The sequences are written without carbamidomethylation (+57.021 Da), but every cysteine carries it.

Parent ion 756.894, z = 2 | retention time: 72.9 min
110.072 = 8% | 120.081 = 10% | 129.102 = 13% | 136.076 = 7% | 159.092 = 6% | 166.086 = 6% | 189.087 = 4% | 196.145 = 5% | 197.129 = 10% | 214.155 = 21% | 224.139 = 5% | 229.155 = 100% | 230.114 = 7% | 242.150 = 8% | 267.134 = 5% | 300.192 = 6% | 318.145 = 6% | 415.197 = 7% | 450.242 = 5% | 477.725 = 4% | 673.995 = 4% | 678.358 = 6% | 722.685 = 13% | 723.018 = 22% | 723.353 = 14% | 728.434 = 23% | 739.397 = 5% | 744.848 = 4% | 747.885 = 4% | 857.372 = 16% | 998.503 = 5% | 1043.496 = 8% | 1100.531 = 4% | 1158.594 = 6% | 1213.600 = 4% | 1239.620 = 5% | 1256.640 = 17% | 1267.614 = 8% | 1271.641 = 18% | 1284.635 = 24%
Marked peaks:
y2 229.155
y3 300.192
y13 1271.641
b2 242.150
b9 998.503
b12 1213.600
b13 1284.635
b2-H2O 224.139
b13-NH3 1267.614
a2 214.155
a13 1256.640
precursor-H2O++ 747.885
internal ASA 230.114
imm F 120.081
Peptide call: QLPSRPGFDGASAPL
Chance of being right: 90%
Mods: none | Chemical formula: C67H105N19O21 | Protein match: Lethal(2) giant larvae protein homolog 1 (LLGL1, Q15334) | Residues: 120-134 | Protein's organism: Homo sapiens

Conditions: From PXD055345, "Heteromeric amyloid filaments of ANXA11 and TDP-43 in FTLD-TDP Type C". The sample derives from Homo sapiens. Digest: chymotrypsin. The measurements used Q Exactive Plus as the mass spectrometer and HCD for fragmentation.